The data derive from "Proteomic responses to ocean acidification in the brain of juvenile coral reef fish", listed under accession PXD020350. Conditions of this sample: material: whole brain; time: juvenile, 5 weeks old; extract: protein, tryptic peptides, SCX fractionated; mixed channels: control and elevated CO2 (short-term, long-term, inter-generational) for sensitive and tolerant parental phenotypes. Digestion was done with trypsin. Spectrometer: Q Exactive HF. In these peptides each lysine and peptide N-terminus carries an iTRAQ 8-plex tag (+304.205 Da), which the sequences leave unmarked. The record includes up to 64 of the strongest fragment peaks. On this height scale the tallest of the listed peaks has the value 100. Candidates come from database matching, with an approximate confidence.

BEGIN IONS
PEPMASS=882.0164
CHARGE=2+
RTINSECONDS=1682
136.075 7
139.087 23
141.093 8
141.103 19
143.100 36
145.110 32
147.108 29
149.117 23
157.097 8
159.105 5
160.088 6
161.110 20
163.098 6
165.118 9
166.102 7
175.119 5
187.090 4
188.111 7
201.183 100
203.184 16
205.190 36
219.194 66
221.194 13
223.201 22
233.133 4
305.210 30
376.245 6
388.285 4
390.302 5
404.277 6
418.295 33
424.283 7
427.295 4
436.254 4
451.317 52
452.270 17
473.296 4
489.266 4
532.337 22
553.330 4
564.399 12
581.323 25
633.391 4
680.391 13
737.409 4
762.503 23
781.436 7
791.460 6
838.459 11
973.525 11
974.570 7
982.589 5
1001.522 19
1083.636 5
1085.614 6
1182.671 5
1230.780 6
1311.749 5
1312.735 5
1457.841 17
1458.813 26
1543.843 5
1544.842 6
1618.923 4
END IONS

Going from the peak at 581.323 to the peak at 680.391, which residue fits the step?
The spacing comes out at 99.068. That corresponds to valine (V), residue mass 99.068.

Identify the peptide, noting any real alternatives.
FEVTGYPTLK
Posterior probability: 99%

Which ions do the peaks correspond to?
{"136.075": "immonium Y", "305.210": "intact tag", "424.283": "a1", "451.317": "y1", "553.330": "a2", "564.399": "y2", "581.323": "b2", "680.391": "b3", "762.503": "y4", "781.436": "b4", "838.459": "b5", "973.525": "a6", "982.589": "y6", "1001.522": "b6", "1083.636": "y7", "1311.749": "y9"}